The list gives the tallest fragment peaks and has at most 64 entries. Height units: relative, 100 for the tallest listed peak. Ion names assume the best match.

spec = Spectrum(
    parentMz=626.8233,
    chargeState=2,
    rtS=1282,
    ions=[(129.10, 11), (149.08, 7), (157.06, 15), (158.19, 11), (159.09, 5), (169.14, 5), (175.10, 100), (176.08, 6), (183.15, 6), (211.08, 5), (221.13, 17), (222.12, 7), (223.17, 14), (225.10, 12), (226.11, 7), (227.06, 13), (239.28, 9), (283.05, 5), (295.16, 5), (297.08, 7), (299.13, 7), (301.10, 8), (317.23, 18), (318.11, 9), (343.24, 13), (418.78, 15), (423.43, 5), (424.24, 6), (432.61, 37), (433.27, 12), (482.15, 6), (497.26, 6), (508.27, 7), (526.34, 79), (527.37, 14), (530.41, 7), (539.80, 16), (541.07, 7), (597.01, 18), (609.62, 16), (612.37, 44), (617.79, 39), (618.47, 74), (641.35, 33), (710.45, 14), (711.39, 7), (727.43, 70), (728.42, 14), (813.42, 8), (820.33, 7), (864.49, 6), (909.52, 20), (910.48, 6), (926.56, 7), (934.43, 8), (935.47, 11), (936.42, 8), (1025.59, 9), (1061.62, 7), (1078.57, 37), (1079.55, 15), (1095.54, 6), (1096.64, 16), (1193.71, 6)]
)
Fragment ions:
175.10 → y1
526.34 → y4
641.35 → y5
813.42 → y7
926.56 → y8
1025.59 → y9
1096.64 → y10
497.26 → b5
612.37 → b6
727.43 → b7
864.49 → b8
432.61 → b8^2
1078.57 → b10
157.06 → y1-18
508.27 → y4-18
909.52 → y8-17
211.08 → b2-17
423.43 → b4-17
710.45 → b7-17
1061.62 → b10-17
129.10 → a1
299.13 → a3
539.80 → b10^2 or y10-18^2
617.79 → parent-18^2
527.37 → y4+i
711.39 → b7-17+i
728.42 → b7+i
910.48 → y8-17+i
Peptide call: RAVLGDDHVDR
Assignment confidence: 99%
Modified residues: none
Molecular formula: C51H85N19O18
Theoretical neutral mass: 1251.6320 Da
Precursor error: +0.0 ppm
Share of listed intensity explained: 61%
Bond coverage: 9 of 10
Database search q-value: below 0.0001
Organism: Mycolicibacterium smegmatis
Measured neutral mass: 1251.632 Da
Order taken from the database: V9-D10

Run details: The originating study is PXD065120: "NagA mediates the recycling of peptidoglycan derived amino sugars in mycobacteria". The biological material was derived from Mycolicibacterium smegmatis. Sample details: material: whole cells; medium: Middlebrook 7H9; time: mid-exponential phase (OD600 0.8); genotype: wild type. Enzyme used for proteolysis: trypsin. Run on Orbitrap Fusion. MS2 resolution: low (0.5 m/z tolerance).